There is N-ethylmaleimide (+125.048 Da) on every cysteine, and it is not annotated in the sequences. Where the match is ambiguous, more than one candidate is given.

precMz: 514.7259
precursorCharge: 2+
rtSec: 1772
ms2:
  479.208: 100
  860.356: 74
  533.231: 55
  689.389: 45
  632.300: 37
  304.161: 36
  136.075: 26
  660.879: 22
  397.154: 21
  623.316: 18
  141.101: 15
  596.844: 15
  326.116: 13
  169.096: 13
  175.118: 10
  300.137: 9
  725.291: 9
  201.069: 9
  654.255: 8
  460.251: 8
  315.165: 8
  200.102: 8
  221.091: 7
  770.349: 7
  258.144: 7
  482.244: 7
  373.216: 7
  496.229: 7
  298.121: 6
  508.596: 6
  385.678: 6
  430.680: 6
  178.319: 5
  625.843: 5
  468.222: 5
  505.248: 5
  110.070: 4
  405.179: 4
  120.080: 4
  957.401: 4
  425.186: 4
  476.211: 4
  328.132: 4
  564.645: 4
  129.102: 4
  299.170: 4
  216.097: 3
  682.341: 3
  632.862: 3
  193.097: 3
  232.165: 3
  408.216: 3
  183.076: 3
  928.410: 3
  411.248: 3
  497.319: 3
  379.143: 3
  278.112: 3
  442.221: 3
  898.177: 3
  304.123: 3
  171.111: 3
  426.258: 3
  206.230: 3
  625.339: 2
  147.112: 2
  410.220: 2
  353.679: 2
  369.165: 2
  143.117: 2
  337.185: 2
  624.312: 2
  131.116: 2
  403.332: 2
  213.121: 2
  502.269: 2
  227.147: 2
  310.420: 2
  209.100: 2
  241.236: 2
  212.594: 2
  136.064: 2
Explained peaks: 175.118 y1 +R, 304.161 y2 +E, 476.211 y4 +GD, 533.231 y5 +G, 632.300 y6 +V, 860.356 y7 +C, 430.680 y7^2, 957.401 y8 +P, 479.208 y8^2, 169.096 b2 +AP, 397.154 b3 +C, 725.291 b7, 379.143 b3-H2O, 141.101 a2, 298.121 int. PC-CO, 300.137 int. CV-CO, 326.116 int. PC, 328.132 int. CV, 425.186 int. PCV, 654.255 int. PCVGGD
Best hit: APCVGGDER - 0.99
PTMs: only the fixed ones
Monoisotopic mass: 1027.4393 Da
Bonds covered: 7 of 8
Precursor neutral mass: 1027.437 Da

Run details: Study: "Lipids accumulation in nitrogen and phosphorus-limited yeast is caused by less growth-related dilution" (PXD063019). Organisms in this study: Yarrowia lipolytica and Rhodotorula toruloides. Sample details: strain: IFO0880; material: cells; method: label-free data-dependent acquisition, Orbitrap Fusion Lumos. Cleavage enzyme: trypsin. Method used for fragmentation: HCD.